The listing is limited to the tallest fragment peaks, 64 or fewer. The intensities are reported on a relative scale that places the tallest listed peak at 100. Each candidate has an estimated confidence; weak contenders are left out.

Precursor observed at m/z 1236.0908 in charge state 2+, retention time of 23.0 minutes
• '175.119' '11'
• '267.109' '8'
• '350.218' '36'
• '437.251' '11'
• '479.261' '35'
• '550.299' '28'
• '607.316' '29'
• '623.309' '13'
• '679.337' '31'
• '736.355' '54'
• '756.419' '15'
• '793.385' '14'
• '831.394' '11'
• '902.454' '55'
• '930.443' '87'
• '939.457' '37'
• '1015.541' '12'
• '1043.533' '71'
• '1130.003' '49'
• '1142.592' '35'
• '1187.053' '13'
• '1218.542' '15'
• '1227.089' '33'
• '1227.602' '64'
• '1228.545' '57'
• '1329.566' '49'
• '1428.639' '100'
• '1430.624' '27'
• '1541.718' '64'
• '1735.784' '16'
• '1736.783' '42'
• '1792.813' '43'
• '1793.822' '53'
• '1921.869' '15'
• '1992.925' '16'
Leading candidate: VLHEAEGH(+57.02)IVTC(+57.02)ETNTGEVYR, 75%; else VLHEAE(+57.02)GHIVTC(+57.02)ETNTGEVYR, 10%
Same sequence; the site is what is uncertain.
Source protein: Small nuclear ribonucleoprotein Sm D3 (SNRPD3, P62318)
Position in protein: 9-29
Taxon: Homo sapiens
Labelled peaks (top candidate): 175.119 (y1) | 267.109 (HE internal) | 350.218 (b3) | 437.251 (y3) | 479.261 (b4) | 550.299 (b5) | 623.309 (y5) | 679.337 (b6) | 736.355 (b7) | 930.443 (b8) | 939.457 (y8) | 1043.533 (b9) | 1130.003 (y19(2+)) | 1142.592 (b10) | 1227.089 (precursor-H2O(2+)) | 1227.602 (precursor-H2O(2+) iso1) | 1228.545 (y10) | 1329.566 (y11) | 1428.639 (y12) | 1541.718 (y13) | 1735.784 (y14) | 1792.813 (y15) | 1793.822 (y15 iso1) | 1921.869 (y16) | 1992.925 (y17)

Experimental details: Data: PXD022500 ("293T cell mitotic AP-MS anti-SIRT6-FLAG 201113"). Species: Homo sapiens. The sample: strain: HEK293T; material: cells; treatment: paclitaxel (mitotic arrest); time: mitosis; medium: DMEM with 10% fetal bovine serum; extract: anti-FLAG immunoprecipitation, in-gel digest. enzyme=trypsin. How were the spectra acquired? On Q Exactive HF, using HCD.